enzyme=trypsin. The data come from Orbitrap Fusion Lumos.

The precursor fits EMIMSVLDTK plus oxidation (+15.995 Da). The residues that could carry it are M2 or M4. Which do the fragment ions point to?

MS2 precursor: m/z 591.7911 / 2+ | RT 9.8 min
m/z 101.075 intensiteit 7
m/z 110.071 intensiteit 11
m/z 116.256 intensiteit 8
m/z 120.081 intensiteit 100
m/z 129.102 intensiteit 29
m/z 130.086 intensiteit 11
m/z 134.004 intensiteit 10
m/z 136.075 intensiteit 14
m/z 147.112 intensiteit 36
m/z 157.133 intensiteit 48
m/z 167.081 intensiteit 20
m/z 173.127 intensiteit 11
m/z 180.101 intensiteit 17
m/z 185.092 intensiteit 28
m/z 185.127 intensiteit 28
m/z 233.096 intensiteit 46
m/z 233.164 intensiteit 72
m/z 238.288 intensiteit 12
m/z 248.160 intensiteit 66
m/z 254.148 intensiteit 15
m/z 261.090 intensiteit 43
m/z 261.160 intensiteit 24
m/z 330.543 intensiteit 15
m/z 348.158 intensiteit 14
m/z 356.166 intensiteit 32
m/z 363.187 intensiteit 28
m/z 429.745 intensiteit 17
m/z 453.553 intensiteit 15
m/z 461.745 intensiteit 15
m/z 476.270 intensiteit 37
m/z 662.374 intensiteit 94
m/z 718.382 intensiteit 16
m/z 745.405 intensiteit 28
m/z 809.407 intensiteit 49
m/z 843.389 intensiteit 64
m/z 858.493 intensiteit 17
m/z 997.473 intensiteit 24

The modification is on M4: EMIM(+15.99)SVLDTK. The ion evidence from b2 at 261.090, y8²⁺ at 461.745 and y7 at 809.407 matches a modified M4 and not a modification on M2.

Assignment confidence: confident
Peak labels:
- y1 +K, 147.112
- y2 +T, 248.160
- y3 +D, 363.187
- y4 +L, 476.270
- y6 +SV, 662.374
- y7 +M(+15.99), 809.407
- y8²⁺ +I, 461.745
- b2 +EM, 261.090
- y1-H2O, 129.102
- y1-NH3, 130.086
- y7-CH4SO, 745.405
- y8-CH4SO, 858.493
- b3-H2O, 356.166
- a2, 233.096
- int IM(+15.99)S, 348.158